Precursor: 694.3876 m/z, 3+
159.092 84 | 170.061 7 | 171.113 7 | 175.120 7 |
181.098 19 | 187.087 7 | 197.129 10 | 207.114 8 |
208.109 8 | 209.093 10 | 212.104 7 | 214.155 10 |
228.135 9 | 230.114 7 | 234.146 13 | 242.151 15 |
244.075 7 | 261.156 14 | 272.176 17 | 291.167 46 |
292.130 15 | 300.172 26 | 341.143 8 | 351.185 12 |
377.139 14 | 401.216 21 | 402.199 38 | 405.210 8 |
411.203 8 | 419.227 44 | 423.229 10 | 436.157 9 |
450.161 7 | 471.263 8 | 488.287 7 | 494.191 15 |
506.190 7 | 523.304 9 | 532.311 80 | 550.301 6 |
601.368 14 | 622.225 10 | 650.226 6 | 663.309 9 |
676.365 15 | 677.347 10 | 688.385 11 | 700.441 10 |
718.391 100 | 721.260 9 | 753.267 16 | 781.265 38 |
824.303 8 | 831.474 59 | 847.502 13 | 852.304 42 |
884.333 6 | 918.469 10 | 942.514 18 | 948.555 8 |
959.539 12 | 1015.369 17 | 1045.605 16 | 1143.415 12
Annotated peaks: y9 (1045.61), y5 (601.37), y2 (261.16), y7 (847.50), p-H2O^3 (688.39), b2-NH3 (209.09), b4-NH3 (423.23), y6 (700.44), y9^2 (523.30), y4-NH3 (471.26), b2-H2O (208.11), y8 (948.56), y4 (488.29), b5-H2O (550.30)
First choice: QPLTQKPNEPTFVLNLNK
Confidence: fairly confident, 90%
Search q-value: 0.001; Protein: Dolichyl-diphosphooligosaccharide--protein glycosyltransferase subunit 2 (A0A8R2AKK8); Position in protein: 319-336; Species: Bombyx mori; Measured neutral mass: 2080.141 Da; Order not fixed by the main ion series: Q1-E9, N15-L16, N17-K18

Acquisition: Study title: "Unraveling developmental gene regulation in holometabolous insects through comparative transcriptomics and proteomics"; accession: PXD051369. Sampled organism(s): Bombyx mori. Recorded for this sample: material: whole animal; time: pupa, day 3 post-pupation; stage: pupa. Digestion protease: trypsin. Recorded with HCD fragmentation (instrument: Orbitrap Exploris 480).